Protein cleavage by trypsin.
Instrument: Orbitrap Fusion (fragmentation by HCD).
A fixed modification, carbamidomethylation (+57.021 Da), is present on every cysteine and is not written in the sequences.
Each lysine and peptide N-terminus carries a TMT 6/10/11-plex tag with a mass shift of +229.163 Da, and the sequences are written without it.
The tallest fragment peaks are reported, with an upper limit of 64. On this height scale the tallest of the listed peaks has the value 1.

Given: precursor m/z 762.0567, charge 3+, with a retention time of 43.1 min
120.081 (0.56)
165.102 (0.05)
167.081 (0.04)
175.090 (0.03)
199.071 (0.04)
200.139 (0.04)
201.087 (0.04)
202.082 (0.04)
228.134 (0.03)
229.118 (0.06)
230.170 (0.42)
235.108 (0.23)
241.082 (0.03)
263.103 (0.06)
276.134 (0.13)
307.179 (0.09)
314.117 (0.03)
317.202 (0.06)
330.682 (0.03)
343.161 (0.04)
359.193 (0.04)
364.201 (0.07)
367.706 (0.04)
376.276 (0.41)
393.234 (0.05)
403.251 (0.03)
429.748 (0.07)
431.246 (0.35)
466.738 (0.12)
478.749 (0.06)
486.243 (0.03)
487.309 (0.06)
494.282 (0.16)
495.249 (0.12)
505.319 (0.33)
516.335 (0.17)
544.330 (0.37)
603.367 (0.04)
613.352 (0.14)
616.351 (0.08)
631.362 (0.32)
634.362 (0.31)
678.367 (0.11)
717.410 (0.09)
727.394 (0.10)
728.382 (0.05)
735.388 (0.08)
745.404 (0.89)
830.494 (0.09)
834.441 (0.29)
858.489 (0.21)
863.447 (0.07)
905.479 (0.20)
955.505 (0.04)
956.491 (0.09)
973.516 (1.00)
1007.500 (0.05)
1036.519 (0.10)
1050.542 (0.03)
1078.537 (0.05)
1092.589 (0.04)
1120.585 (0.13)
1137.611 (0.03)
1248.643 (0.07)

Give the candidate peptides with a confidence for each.
SNLSNIDFQMAAEEEK
Assignment confidence: 99%
Alternative assignments: none

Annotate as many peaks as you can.
- 120.081: Imm-F
- 200.139: int(NL-CO)
- 201.087: int(AE)
- 202.082: int(SN)
- 228.134: int(NL)
- 229.118: int(ID)
- 230.170: intact tag
- 235.108: int(DF-CO)
- 263.103: int(DF)
- 276.134: int(FQ)
- 317.202: b1
- 343.161: int(NID)
- 376.276: y1
- 403.251: a2
- 431.246: b2
- 487.309: y2-H2O
- 505.319: y2
- 516.335: a3
- 544.330: b3
- 603.367: a4
- 613.352: b4-H2O
- 616.351: y3-H2O
- 631.362: b4
- 634.362: y3
- 717.410: a5
- 727.394: b5-H2O
- 728.382: b5-NH3
- 745.404: b5
- 830.494: a6
- 834.441: y5
- 858.489: b6
- 905.479: y6
- 955.505: b7-H2O
- 956.491: b7-NH3
- 973.516: b7
- 1036.519: y7
- 1092.589: a8
- 1120.585: b8
- 1248.643: b9